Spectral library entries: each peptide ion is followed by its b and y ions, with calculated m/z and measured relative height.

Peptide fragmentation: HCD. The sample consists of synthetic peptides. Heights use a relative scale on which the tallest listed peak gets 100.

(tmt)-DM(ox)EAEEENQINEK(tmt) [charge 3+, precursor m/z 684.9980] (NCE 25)
* 366.726 -> 3 y4++,
* 376.276 -> 26 y1,
* 430.756 -> 3 y5++,
* 487.777 -> 3 y6++,
* 505.318 -> 19 y2,
* 619.361 -> 100 y3,
* 621.275 -> 6 b3,
* 692.312 -> 23 b4,
* 732.445 -> 39 y4,
* 821.355 -> 32 b5,
* 860.504 -> 6 y5,
* 950.397 -> 29 b6,
* 974.547 -> 3 y6,
* 1079.440 -> 26 b7,
* 1193.483 -> 10 b8,
* 1321.542 -> 10 b9

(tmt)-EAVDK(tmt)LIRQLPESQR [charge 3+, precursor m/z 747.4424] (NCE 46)
* 175.119 -> 100 y1,
* 303.178 -> 8 y2,
* 359.213 -> 56 b1,
* 390.210 -> 44 y3,
* 430.250 -> 44 b2,
* 501.305 -> 23 b5++,
* 519.252 -> 3 y4,
* 529.318 -> 19 b3,
* 557.847 -> 14 b6++,
* 614.389 -> 12 b7++,
* 616.305 -> 26 y5,
* 644.345 -> 50 b4,
* 692.440 -> 7 b8++,
* 729.389 -> 10 y6,
* 756.469 -> 5 b9++,
* 798.991 -> 10 y11++,
* 857.448 -> 10 y7,
* 1033.604 -> 3 b14++

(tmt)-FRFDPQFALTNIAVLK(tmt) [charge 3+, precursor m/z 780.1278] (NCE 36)
* 376.276 -> 42 y1,
* 398.221 -> 100 b4++,
* 489.360 -> 47 y2,
* 510.777 -> 14 b6++,
* 584.311 -> 29 b7++,
* 588.428 -> 40 y3,
* 619.830 -> 61 b8++,
* 659.465 -> 90 y4,
* 676.372 -> 37 b9++,
* 726.896 -> 31 b10++,
* 772.549 -> 17 y5,
* 783.917 -> 50 b11++,
* 795.435 -> 42 b4,
* 840.459 -> 9 b12++,
* 875.978 -> 12 b13++,
* 886.592 -> 13 y6,
* 987.640 -> 12 y7,
* 1020.546 -> 8 b6,
* 1238.652 -> 5 b8,
* 1543.941 -> 5 y12

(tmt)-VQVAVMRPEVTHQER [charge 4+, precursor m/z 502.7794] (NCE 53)
* 175.119 -> 59 y1,
* 285.143 -> 6 y4++,
* 304.162 -> 13 y2,
* 329.239 -> 100 b1,
* 432.220 -> 34 y3,
* 457.297 -> 98 b2,
* 461.238 -> 2 y11+++,
* 507.310 -> 3 b7++,
* 556.366 -> 24 b3,
* 569.279 -> 13 y4,
* 620.358 -> 4 b9++,
* 627.403 -> 23 b4,
* 670.327 -> 8 y5,
* 726.471 -> 9 b5,
* 769.395 -> 6 y6,
* 898.438 -> 2 y7,
* 995.490 -> 9 y8